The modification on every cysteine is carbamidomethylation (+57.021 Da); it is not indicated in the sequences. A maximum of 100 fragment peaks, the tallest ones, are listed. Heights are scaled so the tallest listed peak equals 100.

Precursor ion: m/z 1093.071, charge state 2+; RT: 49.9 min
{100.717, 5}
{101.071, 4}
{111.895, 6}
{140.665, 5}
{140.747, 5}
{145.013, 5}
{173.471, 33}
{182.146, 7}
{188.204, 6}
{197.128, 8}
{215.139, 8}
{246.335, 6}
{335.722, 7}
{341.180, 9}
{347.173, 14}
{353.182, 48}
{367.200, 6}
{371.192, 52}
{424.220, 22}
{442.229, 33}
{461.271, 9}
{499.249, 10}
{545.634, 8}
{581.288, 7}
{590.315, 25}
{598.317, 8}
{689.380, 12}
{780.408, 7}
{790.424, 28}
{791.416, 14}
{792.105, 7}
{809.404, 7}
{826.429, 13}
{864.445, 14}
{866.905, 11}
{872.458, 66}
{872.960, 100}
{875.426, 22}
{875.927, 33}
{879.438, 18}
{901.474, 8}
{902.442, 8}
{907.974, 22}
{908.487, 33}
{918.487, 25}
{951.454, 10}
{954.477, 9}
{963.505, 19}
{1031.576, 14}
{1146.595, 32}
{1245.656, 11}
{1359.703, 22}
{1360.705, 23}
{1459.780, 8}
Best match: EIQAPSTVNVDIQTVENVTK
Certainty: 99%
PTMs: none
Cleavages seen: 12 of 19
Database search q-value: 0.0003
Organism: Schizosaccharomyces japonicus
Neutral mass: 2184.127 Da
Residues whose order the peaks leave open: E1-Q3, P5-S6, T7-V8, N17-K20
Fragment assignments:
872.960  y16++ isotope
872.458  y16++
371.192  b3
353.182  b3-H2O
442.229  b4
1146.595  y10
790.424  y7
918.487  y8
590.315  y5
1360.705  y12 isotope
1359.703  y12
907.974  y17++
424.220  b4-H2O
963.505  y18-NH3++
1031.576  y9
826.429  b8
689.380  y6
1245.656  y11
499.249  int PSTVN
461.271  y4
598.317  int PSTVNV
215.139  a2
780.408  y14++
809.404  b8-NH3
101.071  Q immonium

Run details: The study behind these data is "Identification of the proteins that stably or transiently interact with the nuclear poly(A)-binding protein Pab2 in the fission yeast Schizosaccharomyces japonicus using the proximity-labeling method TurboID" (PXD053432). Sample origin: Schizosaccharomyces japonicus. Sample conditions: material: vegetative cells; genotype: Pab2-TurboID fusion; treatment: bait: Pab2-TurboID proximity labeling; extract: streptavidin enrichment of biotinylated proteins. Proteins were proteolysed with trypsin. Instrument and fragmentation method: Orbitrap Fusion, HCD.